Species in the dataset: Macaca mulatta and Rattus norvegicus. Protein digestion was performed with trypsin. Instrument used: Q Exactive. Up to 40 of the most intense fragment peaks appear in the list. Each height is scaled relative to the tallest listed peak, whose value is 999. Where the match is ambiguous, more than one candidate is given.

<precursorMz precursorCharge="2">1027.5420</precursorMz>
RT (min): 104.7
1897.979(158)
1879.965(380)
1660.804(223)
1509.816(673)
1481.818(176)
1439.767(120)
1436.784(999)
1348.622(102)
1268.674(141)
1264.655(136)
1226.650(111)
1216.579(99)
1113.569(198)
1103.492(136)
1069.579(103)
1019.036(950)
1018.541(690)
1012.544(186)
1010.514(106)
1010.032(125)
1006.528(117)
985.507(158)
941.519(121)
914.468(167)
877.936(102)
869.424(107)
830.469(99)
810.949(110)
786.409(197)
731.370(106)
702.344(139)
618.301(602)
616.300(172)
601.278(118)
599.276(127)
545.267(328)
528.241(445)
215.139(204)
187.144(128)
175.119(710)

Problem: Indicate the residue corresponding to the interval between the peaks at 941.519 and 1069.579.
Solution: For a gap of 128.060, the match is glutamine (Q), with residue mass 128.059.

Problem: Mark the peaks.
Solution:
mz,ion
175.12,y1
528.24,y5-NH3
545.27,y5
599.28,y6-NH3
601.28,b6-NH3
616.30,y6
618.30,b6
786.41,y8
914.47,y9
941.52,b9
985.51,y10
1018.54,parent-H2O 2+
1019.04,parent-NH3 2+
1069.58,b10
1113.57,y11
1226.65,y12
1268.67,b12
1436.78,y14
1481.82,a15
1509.82,b15
1879.97,b19
1897.98,y18

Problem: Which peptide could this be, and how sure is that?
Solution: VGSSMRPLLQAQGLAPSGER, 99%

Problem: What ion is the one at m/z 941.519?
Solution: The ion b9 accounts for m/z 941.519: the first 9 residues (VGSSMRPLL), charge 1+.

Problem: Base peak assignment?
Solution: At m/z 1436.784: y14, corresponding to the last 14 residues (PLLQAQGLAPSGER), charge 1+.

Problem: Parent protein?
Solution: Zinc finger piccolo-type domain-containing protein (EGK_11633, G7MIM0, Macaca mulatta), residues 740 to 759; it is shared, with other genes numbering 1.

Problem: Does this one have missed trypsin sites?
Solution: Zero.